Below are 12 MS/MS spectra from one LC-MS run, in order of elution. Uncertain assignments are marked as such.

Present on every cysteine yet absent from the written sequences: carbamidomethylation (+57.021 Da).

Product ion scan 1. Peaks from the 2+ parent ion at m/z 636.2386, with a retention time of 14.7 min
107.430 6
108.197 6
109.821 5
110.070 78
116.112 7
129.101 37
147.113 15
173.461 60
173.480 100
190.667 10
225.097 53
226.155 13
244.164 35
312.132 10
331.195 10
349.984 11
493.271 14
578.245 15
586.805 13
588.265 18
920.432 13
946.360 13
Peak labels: 110.070 -> imm H | 225.097 -> b2 | 129.101 -> y1-H2O | 244.164 -> y2 | 147.113 -> y1 | 226.155 -> y2-H2O | 331.195 -> y3 | 312.132 -> b3
Match: HSSPS[Phospho]S[Phospho]PTSPK (35%) / HSS[Phospho]PSS[Phospho]PTSPK (25%) / HSSPSS[Phospho]PT[Phospho]SPK (15%) / HSSPSS[Phospho]PTS[Phospho]PK (5%)
The fragments leave the site open.

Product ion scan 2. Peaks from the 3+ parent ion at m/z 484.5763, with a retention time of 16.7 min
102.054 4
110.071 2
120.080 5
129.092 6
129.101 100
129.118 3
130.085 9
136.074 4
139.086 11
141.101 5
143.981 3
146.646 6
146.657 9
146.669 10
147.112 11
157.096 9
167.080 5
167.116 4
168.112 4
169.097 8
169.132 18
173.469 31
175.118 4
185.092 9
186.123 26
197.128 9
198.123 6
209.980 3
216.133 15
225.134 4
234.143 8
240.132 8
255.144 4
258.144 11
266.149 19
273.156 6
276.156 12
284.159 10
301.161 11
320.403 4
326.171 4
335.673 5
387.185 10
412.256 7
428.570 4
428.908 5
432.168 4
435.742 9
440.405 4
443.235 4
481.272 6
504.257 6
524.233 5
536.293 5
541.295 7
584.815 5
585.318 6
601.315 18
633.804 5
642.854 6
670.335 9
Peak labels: 129.101 -> y1-H2O | 186.123 -> b2 | 266.149 -> SPV-H2O internal | 601.315 -> y5 | 276.156 -> y2 | 301.161 -> y5^2+ | 147.112 -> y1 | 258.144 -> y2-H2O | 387.185 -> y3-H2O | 284.159 -> SPV internal | 670.335 -> y6-H3PO4 | 130.085 -> y1-NH3 | 169.097 -> b2-NH3 | 541.295 -> y10-H3PO4^2+ | 412.256 -> KSPV internal | 273.156 -> b3 | 504.257 -> y4 | 585.318 -> y11-H3PO4^2+ 13C | 335.673 -> y6-H3PO4^2+ | 584.815 -> y11-H3PO4^2+ | 633.804 -> y11^2+ | 326.171 -> PVE internal | 443.235 -> y8-H3PO4^2+ | 255.144 -> b3-H2O | 168.112 -> b2-H2O | 102.054 -> imm E
Match: GKSPVSKS[Phospho]PVEEK (95%)
Explained intensity: 57% | Bonds covered: 6 of 12

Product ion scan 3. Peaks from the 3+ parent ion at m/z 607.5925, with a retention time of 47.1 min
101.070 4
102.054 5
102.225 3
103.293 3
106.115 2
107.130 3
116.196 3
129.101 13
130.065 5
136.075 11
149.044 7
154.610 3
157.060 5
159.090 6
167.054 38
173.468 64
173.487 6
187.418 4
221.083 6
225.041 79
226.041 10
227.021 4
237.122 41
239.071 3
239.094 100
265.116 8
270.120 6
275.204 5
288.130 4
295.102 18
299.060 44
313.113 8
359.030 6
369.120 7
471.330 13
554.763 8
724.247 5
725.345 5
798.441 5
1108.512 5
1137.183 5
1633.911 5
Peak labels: 237.122 -> a2 | 129.101 -> y1-H2O | 471.330 -> y4 | 136.075 -> imm Y | 265.116 -> b2 | 159.090 -> imm W | 275.204 -> y2 | 102.054 -> imm E
Match: TYEWS[Phospho]SEEEEPVKK (35%) / TYEWSS[Phospho]EEEEPVKK (20%)
The fragments leave the site open.

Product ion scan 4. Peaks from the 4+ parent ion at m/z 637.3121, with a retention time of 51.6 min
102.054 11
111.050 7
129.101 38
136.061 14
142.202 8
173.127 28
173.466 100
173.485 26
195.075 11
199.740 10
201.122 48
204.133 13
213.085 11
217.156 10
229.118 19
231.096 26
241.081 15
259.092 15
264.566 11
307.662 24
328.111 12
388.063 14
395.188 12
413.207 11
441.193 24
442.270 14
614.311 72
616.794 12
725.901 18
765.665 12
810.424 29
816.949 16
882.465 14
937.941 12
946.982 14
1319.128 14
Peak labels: 614.311 -> y6 | 129.101 -> y1-H2O | 810.424 -> y8 | 231.096 -> a2 | 307.662 -> y6^2+ | 441.193 -> b4-H2O | 725.901 -> y14^2+ | 816.949 -> y16-H3PO4^2+ | 259.092 -> b2 | 241.081 -> b2-H2O | 204.133 -> y2 | 328.111 -> b3-H2O | 102.054 -> a1
Match: EESLVEELS[Phospho]PASEKKPVPPSEGK (85%)
Explained intensity: 42% | Bonds covered: 5 of 22

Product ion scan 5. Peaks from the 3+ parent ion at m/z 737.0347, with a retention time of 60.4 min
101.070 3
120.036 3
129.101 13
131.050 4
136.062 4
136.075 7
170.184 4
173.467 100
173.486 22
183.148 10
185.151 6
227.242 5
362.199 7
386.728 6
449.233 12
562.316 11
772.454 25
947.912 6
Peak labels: 772.454 -> y8 | 129.101 -> y1-H2O | 449.233 -> y5 | 562.316 -> y6 | 362.199 -> y4 | 386.728 -> y8^2+ | 101.070 -> imm Q
Match: SSAQS[Phospho]PERQVSSIPIISGGTK (30%) / SSAQSPERQVSS[Phospho]IPIISGGTK (10%) / SSAQSPERQVS[Phospho]SIPIISGGTK (10%)
The fragments leave the site open.

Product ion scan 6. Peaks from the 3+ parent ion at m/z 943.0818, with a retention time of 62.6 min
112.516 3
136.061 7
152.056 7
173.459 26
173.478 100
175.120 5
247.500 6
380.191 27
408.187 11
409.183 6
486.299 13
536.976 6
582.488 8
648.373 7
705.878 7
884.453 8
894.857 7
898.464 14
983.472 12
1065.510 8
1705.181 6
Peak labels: 898.464 -> y8 | 486.299 -> y4 | 408.187 -> b4-H3PO4 | 884.453 -> y15^2+ | 648.373 -> y11^2+ | 705.878 -> y12^2+ | 175.120 -> y1
Match: [Gln->pyro-Glu]-QNS[Phospho]LEYM[Oxidation]DQNDDRLKPEADTLPR (45%) / [Gln->pyro-Glu]-QNSLEY[Phospho]M[Oxidation]DQNDDRLKPEADTLPR (40%)
The fragments leave the site open.

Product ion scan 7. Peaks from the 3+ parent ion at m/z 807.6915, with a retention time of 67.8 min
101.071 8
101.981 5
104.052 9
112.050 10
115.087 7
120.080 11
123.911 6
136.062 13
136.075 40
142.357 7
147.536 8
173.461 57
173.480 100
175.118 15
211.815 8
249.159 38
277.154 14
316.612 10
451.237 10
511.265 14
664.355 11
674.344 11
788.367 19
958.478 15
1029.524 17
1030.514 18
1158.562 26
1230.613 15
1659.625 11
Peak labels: 136.075 -> imm Y | 249.159 -> a2 | 1158.562 -> y10 | 788.367 -> y6 | 1029.524 -> y9 | 175.118 -> y1 | 958.478 -> y8 | 277.154 -> b2 | 511.265 -> y4 | 674.344 -> y5 | 451.237 -> y7^2+ | 104.052 -> imm M | 101.071 -> imm Q
Match: LYSS[Phospho]MSDTNLAEAGLNYHAQR (30%) / LYSSMS[Phospho]DTNLAEAGLNYHAQR (25%) / LYS[Phospho]SMSDTNLAEAGLNYHAQR (25%) / LYSSMSDT[Phospho]NLAEAGLNYHAQR (10%)
The fragments leave the site open.

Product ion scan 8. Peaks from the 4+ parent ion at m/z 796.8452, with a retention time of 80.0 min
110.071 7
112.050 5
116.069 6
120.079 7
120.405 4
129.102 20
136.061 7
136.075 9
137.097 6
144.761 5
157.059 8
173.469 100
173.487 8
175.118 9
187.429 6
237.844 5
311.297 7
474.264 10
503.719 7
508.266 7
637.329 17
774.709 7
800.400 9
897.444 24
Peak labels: 897.444 -> y7 | 637.329 -> y5 | 474.264 -> y4 | 136.075 -> imm Y | 175.118 -> y1 | 800.400 -> y6 | 110.071 -> imm H
Match: S[Phospho]DDSKSSS[Phospho]PELVTHLKWDDPYYDIAR (10%) / SDDS[Phospho]KSSS[Phospho]PELVTHLKWDDPYYDIAR (10%) / SDDSKSS[Phospho]S[Phospho]PELVTHLKWDDPYYDIAR (5%) / SDDSKS[Phospho]SS[Phospho]PELVTHLKWDDPYYDIAR (5%)
The fragments leave the site open.

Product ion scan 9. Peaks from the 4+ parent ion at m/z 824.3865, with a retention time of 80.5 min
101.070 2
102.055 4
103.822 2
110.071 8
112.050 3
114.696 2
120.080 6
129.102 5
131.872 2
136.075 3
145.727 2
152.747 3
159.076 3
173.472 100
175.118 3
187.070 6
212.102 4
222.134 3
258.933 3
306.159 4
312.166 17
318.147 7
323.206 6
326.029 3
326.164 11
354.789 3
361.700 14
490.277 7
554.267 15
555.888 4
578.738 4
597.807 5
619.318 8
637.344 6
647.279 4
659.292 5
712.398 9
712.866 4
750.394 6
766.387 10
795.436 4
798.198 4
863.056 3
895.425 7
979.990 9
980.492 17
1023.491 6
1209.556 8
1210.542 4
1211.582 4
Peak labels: 980.492 -> y16^2+ 13C | 554.267 -> b6-H3PO4 | 326.164 -> b7-H3PO4^2+ | 766.387 -> y6 | 979.990 -> y16^2+ | 1209.556 -> y10 | 619.318 -> y5 | 895.425 -> y7 | 490.277 -> y4 | 120.080 -> imm F | 323.206 -> PPK internal | 750.394 -> b8-H3PO4 | 637.344 -> PPKWQ internal | 1023.491 -> y8 | 306.159 -> y2 | 102.055 -> imm E | 175.118 -> y1 | 101.070 -> imm Q
Match: SRSPGS[Phospho]PVGEGTGSPPKWQIGEQEFEALMR (40%) / SRS[Phospho]PGSPVGEGTGSPPKWQIGEQEFEALMR (30%) / S[Phospho]RSPGSPVGEGTGSPPKWQIGEQEFEALMR (15%)
The fragments leave the site open.

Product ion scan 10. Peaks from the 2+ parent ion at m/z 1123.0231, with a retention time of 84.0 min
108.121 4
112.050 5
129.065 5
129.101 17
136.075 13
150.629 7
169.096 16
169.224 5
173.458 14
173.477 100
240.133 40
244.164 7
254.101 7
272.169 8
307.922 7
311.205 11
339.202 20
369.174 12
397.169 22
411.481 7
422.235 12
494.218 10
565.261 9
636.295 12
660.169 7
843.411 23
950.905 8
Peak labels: 843.411 -> y9 | 397.169 -> b4 | 129.101 -> y1-H2O | 636.295 -> b7 | 369.174 -> a4 | 494.218 -> b5 | 565.261 -> b6
Match: [Gln->pyro-Glu]-QADVPAAVTAAAATT[Phospho]PAAEDAAAK (45%) / [Gln->pyro-Glu]-QADVPAAVTAAAAT[Phospho]TPAAEDAAAK (10%)
The fragments leave the site open.

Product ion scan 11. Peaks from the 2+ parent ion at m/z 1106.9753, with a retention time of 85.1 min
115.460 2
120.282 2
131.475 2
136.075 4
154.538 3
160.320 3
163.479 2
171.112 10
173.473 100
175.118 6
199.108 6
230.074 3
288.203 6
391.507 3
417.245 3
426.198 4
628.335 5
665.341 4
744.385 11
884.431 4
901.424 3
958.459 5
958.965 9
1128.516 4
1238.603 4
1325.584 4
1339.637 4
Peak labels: 744.385 -> y6 | 171.112 -> a2 | 175.118 -> y1 | 199.108 -> b2 | 288.203 -> y2 | 1128.516 -> y10-H3PO4 | 884.431 -> y8-H3PO4 | 417.245 -> y3
Match: TPPSNLS[Phospho]PIEDAS[Phospho]PTEELR (60%) / TPPS[Phospho]NLSPIEDAS[Phospho]PTEELR (20%) / T[Phospho]PPSNLSPIEDAS[Phospho]PTEELR (5%)
The fragments leave the site open.

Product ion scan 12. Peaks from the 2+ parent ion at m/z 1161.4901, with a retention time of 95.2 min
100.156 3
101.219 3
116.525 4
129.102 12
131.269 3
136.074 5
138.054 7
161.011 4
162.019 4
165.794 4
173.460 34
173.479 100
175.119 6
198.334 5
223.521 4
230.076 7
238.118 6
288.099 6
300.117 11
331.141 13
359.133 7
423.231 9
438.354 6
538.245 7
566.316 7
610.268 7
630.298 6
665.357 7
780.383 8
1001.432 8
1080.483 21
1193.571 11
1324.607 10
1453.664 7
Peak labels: 1080.483 -> y9 | 300.117 -> PSD internal | 1193.571 -> y10 | 1324.607 -> y11 | 423.231 -> y3 | 780.383 -> y6 | 665.357 -> y5 | 1453.664 -> y12 | 359.133 -> b4-H3PO4 | 175.119 -> y1 | 288.099 -> b3-H3PO4
Match: SMS[Phospho]APSDLEMIGNEDLEFTR (40%) / S[Phospho]MSAPSDLEMIGNEDLEFTR (35%) / SMSAPS[Phospho]DLEMIGNEDLEFTR (20%)
The fragments leave the site open.

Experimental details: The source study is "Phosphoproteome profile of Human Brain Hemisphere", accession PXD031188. Species sampled: Homo sapiens. Phosphoproteome map of neuroanatomical regions of the human brain, comparing left and right hemispheres and regions. Tissue from each region and hemisphere was phospho-enriched and analysed by label-free LC-MS/MS. Sample details: material: brain, frontal cortex; hemisphere: left; extract: TiO2 phosphopeptide enrichment. Digestion: trypsin. Data were collected with HCD fragmentation on Orbitrap Fusion.